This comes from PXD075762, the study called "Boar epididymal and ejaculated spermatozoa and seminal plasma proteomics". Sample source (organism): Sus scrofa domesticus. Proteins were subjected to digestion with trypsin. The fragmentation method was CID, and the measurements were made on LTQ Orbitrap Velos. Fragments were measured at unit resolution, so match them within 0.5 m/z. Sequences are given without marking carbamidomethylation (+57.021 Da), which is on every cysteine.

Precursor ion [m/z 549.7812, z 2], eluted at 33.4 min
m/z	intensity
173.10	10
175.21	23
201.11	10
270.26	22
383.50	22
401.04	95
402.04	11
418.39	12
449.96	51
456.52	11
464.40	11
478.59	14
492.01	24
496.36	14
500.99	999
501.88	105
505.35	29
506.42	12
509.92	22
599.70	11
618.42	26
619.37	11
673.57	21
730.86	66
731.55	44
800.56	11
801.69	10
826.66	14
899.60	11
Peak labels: none made
Rank 1: unidentified